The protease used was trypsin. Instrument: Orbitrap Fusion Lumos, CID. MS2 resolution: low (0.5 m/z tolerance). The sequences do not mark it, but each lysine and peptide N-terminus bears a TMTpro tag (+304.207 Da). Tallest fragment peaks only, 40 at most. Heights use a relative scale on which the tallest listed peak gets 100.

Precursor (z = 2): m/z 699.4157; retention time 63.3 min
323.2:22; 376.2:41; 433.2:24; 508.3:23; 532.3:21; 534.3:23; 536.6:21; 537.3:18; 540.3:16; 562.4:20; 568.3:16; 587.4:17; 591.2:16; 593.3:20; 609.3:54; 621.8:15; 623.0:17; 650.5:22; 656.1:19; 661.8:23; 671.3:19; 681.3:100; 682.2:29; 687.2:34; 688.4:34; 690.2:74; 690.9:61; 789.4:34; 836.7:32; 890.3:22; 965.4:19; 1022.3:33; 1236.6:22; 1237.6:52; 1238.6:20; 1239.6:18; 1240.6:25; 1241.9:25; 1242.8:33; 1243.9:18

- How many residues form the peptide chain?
  7 residues.

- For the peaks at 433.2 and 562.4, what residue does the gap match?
  The gap comes to 129.2. The residue that fits is glutamate (E), residue mass 129.0.

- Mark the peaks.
  - b1, 433.2
- y2, 508.3
- a2, 534.3
- b2, 562.4
- y3, 609.3
- p-H2O²⁺, 690.2
- b4, 789.4
- y5, 836.7
- b5, 890.3
- y6, 965.4

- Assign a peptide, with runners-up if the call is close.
  QENITGK, 85%; other, 15%

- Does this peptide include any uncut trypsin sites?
  There are none.

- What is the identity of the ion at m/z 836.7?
  Ion y5 is the peak at m/z 836.7: the last 5 residues (NITGK), charge 1+.